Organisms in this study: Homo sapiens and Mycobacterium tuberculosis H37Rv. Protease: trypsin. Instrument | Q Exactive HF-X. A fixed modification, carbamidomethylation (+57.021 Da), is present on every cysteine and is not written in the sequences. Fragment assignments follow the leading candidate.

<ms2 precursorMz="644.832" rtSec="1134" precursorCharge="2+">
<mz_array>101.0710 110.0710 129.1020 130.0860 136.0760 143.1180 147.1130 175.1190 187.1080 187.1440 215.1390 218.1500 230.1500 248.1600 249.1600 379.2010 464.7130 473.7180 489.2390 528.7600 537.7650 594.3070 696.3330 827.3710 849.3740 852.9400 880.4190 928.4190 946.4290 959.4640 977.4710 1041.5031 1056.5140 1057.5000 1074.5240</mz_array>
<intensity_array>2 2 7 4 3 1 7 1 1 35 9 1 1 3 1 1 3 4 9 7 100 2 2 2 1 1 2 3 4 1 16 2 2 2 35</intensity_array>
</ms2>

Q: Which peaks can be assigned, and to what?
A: y1 +K 147.1130, y2 +T 248.1600, y3 +M 379.2010, y7 880.4190, y8 +P 977.4710, y8 2+ 489.2390, y9 +P 1074.5240, y9 2+ 537.7650, y10 2+ +L 594.3070, b2 +TL 215.1390, b9 1041.5031, y1-H2O 129.1020, y1-NH3 130.0860, y2-H2O 230.1500, y8-H2O 959.4640, y9-H2O 1056.5140, y9-NH3 1057.5000, y9-H2O 2+ 528.7600, a2 187.1440, PPSREE internal 696.3330

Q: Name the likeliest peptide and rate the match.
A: TLPPSREEMTK
Est. probability: 0.99
Could also be: none

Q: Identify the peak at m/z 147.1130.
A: m/z 147.1130 = y1; the last residue (K), charge 1+.

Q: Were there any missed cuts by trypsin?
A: missed=1; after R6.

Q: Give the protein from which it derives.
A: Immunoglobulin heavy constant gamma 2 (IGHG2, P01859, Homo sapiens), residues 229 to 239; the same sequence is also encoded elsewhere (other genes: 1).

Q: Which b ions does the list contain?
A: b2 and b9.